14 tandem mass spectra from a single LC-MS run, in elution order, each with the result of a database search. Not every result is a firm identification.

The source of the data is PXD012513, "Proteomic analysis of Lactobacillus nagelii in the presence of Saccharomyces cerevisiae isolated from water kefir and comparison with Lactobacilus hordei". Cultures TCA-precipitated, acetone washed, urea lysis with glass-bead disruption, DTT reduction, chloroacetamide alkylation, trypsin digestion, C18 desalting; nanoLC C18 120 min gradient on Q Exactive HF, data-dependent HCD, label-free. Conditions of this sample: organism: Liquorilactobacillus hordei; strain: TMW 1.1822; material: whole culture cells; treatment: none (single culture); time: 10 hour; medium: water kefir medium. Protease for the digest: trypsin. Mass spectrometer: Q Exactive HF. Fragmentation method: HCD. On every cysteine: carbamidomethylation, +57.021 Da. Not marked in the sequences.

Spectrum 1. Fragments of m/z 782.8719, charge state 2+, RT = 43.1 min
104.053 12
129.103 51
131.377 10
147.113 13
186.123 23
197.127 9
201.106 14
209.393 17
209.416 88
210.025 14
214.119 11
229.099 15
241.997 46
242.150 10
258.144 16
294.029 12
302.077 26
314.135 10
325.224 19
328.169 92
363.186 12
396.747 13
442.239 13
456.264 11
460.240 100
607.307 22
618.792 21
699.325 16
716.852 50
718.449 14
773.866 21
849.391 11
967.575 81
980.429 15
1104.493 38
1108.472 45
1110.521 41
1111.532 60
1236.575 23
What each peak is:
- y1, 147.113
- y3, 363.186
- y4, 460.240
- y5, 607.307
- y8, 980.429
- y9, 1108.472
- y10, 1236.575
- y10^2+, 618.792
- y12^2+, 716.852
- b2, 229.099
- b3, 328.169
- b4, 456.264
- b9, 1104.493
- y1-H2O, 129.103
- y2-H2O, 258.144
- a2, 201.106
- p-NH3^2+, 773.866
- PV internal, 197.127
- PSE internal, 314.135
- PVK internal, 325.224
- immonium M, 104.053
Candidate: MPVKQDEEFPSEK at M+1
Match probability: 0.99

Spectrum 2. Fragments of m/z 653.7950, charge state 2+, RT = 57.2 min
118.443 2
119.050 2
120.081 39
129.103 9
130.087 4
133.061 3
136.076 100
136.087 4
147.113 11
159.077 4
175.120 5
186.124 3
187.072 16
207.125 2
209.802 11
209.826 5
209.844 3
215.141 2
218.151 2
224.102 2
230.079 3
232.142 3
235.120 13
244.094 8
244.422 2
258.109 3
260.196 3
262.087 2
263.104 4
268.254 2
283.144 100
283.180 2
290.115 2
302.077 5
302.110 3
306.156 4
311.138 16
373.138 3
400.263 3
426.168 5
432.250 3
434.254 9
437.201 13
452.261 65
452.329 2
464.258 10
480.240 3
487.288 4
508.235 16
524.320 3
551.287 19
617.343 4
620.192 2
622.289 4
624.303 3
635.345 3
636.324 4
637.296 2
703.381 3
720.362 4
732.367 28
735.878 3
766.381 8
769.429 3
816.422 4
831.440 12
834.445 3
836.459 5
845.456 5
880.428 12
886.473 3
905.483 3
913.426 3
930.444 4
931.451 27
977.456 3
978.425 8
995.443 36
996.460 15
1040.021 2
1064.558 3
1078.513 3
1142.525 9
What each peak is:
- y1, 147.113
- y2, 260.196
- y4, 464.258
- y5, 551.287
- y7, 766.381
- y8, 880.428
- y9, 995.443
- y10, 1142.525
- b2, 311.138
- b3, 426.168
- y1-H2O, 129.103
- y1-NH3, 130.087
- y5-CH4SO, 487.288
- y8-CH4SO, 816.422
- y9-CH4SO, 931.451
- y9-NH3, 978.425
- y10-CH4SO, 1078.513
- a2, 283.144
- DN internal, 230.079
- FD internal, 263.104
- immonium F, 120.081
- immonium Y, 136.076
Candidate: YFDNNTSGM(ox)IK at M+1
Match probability: 0.99

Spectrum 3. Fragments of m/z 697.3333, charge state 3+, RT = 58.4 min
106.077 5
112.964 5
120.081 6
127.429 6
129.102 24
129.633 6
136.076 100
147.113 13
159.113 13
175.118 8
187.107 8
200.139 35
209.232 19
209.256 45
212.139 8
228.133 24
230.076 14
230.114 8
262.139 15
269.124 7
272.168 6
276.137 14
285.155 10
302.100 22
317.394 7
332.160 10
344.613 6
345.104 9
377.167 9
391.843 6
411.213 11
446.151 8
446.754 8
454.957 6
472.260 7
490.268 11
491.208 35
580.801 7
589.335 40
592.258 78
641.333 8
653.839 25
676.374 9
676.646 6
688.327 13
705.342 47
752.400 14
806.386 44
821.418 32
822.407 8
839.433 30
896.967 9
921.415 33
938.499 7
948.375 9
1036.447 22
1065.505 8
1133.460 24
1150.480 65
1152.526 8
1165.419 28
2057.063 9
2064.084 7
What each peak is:
- y1, 147.113
- y2, 262.139
- y3, 377.167
- y4, 491.208
- y5, 592.258
- y6, 705.342
- y7, 806.386
- y8, 921.415
- y9, 1036.447
- y10, 1150.480
- b2, 276.137
- b4, 490.268
- b5, 589.335
- b6, 752.400
- b7, 839.433
- b8, 938.499
- y1-H2O, 129.102
- y10-NH3, 1133.460
- b2-CH4SO, 212.139
- b4-H2O, 472.260
- b7-H2O, 821.418
- b7-NH3, 822.407
- b7-H2O^2+, 411.213
- SV-CO internal, 159.113
- SV internal, 187.107
- ND internal, 230.076
- NDD internal, 345.104
- NDDT internal, 446.151
- immonium Y, 136.076
Candidate: M(ox)KTIVYSVNDDTLTNDDK at M+2
Match probability: 0.99

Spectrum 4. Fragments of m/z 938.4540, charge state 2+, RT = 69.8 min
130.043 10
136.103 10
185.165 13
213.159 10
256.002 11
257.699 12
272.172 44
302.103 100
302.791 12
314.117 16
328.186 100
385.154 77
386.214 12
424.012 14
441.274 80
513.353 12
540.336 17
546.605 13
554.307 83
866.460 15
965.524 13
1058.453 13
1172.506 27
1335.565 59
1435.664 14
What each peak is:
- y2, 272.172
- y3, 386.214
- y5, 554.307
- y9, 1058.453
- y10, 1172.506
- y11, 1335.565
- b2, 213.159
- b3, 328.186
- b4, 441.274
- b5, 540.336
- a2, 185.165
Candidate: LVDLVYNDQCTPANPR at M+1
Match probability: 0.99

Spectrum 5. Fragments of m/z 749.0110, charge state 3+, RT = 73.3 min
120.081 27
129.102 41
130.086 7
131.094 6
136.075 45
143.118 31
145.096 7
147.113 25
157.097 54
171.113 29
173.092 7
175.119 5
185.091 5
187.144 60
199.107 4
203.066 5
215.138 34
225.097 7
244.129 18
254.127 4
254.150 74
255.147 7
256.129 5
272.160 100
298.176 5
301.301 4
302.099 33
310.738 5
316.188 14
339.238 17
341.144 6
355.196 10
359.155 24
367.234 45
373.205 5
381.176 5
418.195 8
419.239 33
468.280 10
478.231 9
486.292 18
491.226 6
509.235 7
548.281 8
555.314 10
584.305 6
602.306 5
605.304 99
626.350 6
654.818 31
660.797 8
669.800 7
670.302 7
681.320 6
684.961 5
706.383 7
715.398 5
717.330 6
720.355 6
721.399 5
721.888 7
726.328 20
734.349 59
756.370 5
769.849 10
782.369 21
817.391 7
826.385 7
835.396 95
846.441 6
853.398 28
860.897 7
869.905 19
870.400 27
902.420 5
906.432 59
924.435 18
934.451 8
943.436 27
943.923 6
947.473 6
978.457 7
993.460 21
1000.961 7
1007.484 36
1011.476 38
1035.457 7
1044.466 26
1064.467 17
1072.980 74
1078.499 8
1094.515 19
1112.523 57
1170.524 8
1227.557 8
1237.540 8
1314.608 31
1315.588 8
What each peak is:
- y1, 175.119
- y3, 419.239
- y4, 548.281
- y5, 605.304
- y6, 734.349
- y7, 835.396
- y7^2+, 418.195
- y8, 906.432
- y9, 1007.484
- y10, 1170.524
- y11, 1227.557
- y12, 1314.608
- y13^2+, 726.328
- y14^2+, 769.849
- y15^2+, 826.385
- y16^2+, 869.905
- y17^2+, 943.436
- y18^2+, 1000.961
- y19^2+, 1044.466
- y20^2+, 1072.980
- b2, 157.097
- b3, 244.129
- b4, 359.155
- b10^2+, 509.235
- b12, 1237.540
- b13^2+, 669.800
- b20^2+, 1035.457
- y2-NH3, 255.147
- y6-NH3, 717.330
- y7-H2O, 817.391
- y16-H2O^2+, 860.897
- y20-NH3^2+, 1064.467
- b4-H2O, 341.144
- b13-H2O^2+, 660.797
- a2, 129.102
- TA-CO internal, 145.096
- TA internal, 173.092
- SD internal, 203.066
- SH internal, 225.097
- immonium F, 120.081
- immonium Y, 136.075
- b13^2+ 13C, 670.302
- y16^2+ 13C, 870.400
Candidate: VGSDFSLSHSGYTATEGEFPR at M+1
Match probability: 0.99

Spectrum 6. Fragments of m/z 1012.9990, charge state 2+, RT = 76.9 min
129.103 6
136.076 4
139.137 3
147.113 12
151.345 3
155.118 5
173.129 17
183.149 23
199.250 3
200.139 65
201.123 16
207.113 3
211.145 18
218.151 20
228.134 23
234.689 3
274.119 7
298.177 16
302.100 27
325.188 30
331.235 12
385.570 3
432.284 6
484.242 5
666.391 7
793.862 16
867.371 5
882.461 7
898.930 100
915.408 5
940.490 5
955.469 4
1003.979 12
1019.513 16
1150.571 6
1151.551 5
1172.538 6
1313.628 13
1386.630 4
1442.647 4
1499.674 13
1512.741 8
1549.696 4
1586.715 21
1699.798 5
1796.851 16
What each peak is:
- y1, 147.113
- y2, 218.151
- y3, 331.235
- y4, 432.284
- y6, 666.391
- y8, 882.461
- y9, 1019.513
- y10, 1150.571
- y11, 1313.628
- y12, 1442.647
- y13, 1499.674
- y14, 1586.715
- y14^2+, 793.862
- y15, 1699.798
- y16, 1796.851
- y16^2+, 898.930
- y17^2+, 955.469
- b2, 228.134
- b3, 325.188
- y1-H2O, 129.103
- y2-NH3, 201.123
- a2, 200.139
- p-NH3^2+, 1003.979
- LP-CO internal, 183.149
- LP internal, 211.145
- PIS internal, 298.177
- PISGE internal, 484.242
- immonium Y, 136.076
Candidate: NLPISGEYMHSEAYTLAK at M+1
Match probability: 0.99

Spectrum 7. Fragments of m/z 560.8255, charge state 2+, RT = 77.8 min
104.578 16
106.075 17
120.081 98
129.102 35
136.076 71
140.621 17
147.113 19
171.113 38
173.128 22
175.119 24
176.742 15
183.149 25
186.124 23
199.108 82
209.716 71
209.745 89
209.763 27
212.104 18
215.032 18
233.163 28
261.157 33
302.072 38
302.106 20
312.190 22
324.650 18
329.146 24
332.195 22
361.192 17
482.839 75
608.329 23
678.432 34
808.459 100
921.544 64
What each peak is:
- y1, 147.113
- y2, 261.157
- y3, 332.195
- y7, 808.459
- y8, 921.544
- b2, 199.108
- b3, 312.190
- y1-H2O, 129.102
- a2, 171.113
- immonium Y, 136.076
Candidate: TPLSLYLANK at M+1
Match probability: 0.99

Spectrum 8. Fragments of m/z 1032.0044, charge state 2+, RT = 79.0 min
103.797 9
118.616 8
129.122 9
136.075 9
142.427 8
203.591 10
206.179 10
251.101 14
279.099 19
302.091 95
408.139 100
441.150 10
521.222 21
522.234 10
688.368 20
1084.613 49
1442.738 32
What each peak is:
- y5, 688.368
- y9, 1084.613
- y12, 1442.738
- b2, 279.099
- b3, 408.139
- b4, 521.222
- a2, 251.101
- immonium Y, 136.075
Candidate: DYELVENDPSLVSYYKK at M+1
Match probability: 0.90

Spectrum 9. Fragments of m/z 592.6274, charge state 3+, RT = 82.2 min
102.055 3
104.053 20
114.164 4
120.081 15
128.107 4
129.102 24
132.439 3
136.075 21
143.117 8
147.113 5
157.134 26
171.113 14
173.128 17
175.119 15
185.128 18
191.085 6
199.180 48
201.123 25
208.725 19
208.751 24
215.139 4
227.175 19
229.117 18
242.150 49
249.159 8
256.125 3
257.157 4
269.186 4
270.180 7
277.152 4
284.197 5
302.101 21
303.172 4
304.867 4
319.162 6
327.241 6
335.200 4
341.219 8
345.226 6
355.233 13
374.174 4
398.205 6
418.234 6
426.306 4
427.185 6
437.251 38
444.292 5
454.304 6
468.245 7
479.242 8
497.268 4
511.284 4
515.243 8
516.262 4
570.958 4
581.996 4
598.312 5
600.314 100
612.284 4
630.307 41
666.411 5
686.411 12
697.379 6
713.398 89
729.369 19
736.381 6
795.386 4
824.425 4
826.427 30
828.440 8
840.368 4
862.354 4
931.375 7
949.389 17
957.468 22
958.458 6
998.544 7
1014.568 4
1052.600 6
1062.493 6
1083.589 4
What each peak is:
- y1, 175.119
- y3, 437.251
- y4, 600.314
- y5, 713.398
- b7^2+, 374.174
- b8, 862.354
- b9, 949.389
- b10, 1062.493
- y2-NH3, 257.157
- b9-H2O, 931.375
- a2, 191.085
- p-CH4SO^3+, 570.958
- immonium M, 104.053
- immonium Y, 136.075
Candidate: M(ox)AGDKIDDSIIYYVR at M+1
Match probability: 0.99

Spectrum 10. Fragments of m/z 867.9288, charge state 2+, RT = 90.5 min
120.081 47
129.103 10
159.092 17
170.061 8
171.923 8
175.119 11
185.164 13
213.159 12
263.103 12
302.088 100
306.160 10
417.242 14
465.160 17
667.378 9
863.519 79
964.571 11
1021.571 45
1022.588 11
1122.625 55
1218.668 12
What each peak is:
- y1, 175.119
- y3, 417.242
- y5, 667.378
- y7, 863.519
- y8, 964.571
- y9, 1021.571
- y10, 1122.625
- b4, 465.160
- FD internal, 263.103
- immonium F, 120.081
Candidate: DSFDFTGTPVHLIER at M+1
Match probability: 0.98

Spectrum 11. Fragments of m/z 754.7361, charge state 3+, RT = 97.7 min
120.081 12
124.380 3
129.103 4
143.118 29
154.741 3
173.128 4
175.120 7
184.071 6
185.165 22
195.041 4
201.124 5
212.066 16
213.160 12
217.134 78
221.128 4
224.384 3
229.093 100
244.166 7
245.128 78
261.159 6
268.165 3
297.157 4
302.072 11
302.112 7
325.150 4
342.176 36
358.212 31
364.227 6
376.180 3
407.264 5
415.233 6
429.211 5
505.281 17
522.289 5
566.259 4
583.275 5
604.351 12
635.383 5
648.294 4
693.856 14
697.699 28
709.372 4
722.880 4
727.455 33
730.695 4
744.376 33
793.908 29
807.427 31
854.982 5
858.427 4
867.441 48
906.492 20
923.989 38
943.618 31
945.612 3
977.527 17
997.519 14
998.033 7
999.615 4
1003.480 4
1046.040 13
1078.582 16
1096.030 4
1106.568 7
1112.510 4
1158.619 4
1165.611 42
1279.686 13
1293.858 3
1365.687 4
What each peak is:
- y1, 175.120
- y6, 727.455
- y6^2+, 364.227
- y10, 1158.619
- y12^2+, 693.856
- y13^2+, 744.376
- y14^2+, 793.908
- y15^2+, 867.441
- y16^2+, 923.989
- y17^2+, 997.519
- y18^2+, 1046.040
- y18^3+, 697.699
- b3, 268.165
- b4, 415.233
- y15-H2O^2+, 858.427
- a2, 143.118
- IPF internal, 358.212
- VTNN internal, 429.211
- PFLF internal, 505.281
- PFLFV internal, 604.351
- immonium F, 120.081
Candidate: GIPFLFVTNNSTQDPEKVVR at M+1
Match probability: 0.99

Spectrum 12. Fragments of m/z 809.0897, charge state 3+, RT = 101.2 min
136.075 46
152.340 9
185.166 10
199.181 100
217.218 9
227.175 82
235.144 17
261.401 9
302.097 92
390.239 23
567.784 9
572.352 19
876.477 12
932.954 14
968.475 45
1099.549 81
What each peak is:
- y5, 572.352
- y16^2+, 932.954
- y17^2+, 968.475
- y19^2+, 1099.549
- b2, 227.175
- b3, 390.239
- a2, 199.181
- EDG internal, 302.097
- immonium Y, 136.075
Candidate: IIYVADYVEDGRVFPDVNIAR at M+1
Match probability: 0.90

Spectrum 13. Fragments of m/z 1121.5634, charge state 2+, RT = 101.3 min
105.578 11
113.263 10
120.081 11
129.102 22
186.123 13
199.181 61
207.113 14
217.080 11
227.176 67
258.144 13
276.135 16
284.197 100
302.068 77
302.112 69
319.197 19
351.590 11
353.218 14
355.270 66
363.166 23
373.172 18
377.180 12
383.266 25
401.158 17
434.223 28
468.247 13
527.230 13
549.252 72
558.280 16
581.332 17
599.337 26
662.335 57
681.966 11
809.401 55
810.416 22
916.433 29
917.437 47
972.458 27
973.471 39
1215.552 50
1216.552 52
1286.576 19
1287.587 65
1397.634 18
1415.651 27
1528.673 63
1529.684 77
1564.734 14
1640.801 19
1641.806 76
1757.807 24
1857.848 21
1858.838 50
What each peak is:
- y3, 319.197
- y4, 434.223
- y5, 549.252
- y6, 662.335
- y7, 809.401
- y8, 972.458
- y10, 1215.552
- y11, 1286.576
- y13, 1528.673
- y16, 1857.848
- b2, 227.176
- b3, 284.197
- b4, 383.266
- b6, 599.337
- y1-H2O, 129.102
- y12-NH3, 1397.634
- b6-H2O, 581.332
- a2, 199.181
- a4, 355.270
- TD internal, 217.080
- GVT internal, 258.144
- GVTD internal, 373.172
- immonium F, 120.081
- y10 13C, 1216.552
- y11 13C, 1287.587
- y13 13C, 1529.684
- y16 13C, 1858.838
Candidate: ILGVTDLNQANEYFLDDTAK at M+2
Match probability: 0.85
Lower-ranked matches: ILGVTDLN(deam)QANEYFLDDTAK at M+1 (0.10)
A deamidated peptide is hard to tell from a heavier isotope of the unmodified one.

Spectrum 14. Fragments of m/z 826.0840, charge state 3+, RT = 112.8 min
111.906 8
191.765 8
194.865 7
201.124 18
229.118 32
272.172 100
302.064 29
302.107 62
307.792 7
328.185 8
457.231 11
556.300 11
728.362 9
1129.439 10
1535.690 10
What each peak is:
- y2, 272.172
- b2, 229.118
- b4, 457.231
- b5, 556.300
- a2, 201.124
- IDV internal, 328.185
Candidate: DIIDVIPNEFTVDGFDGIKDPR at M+1
Match probability: 0.55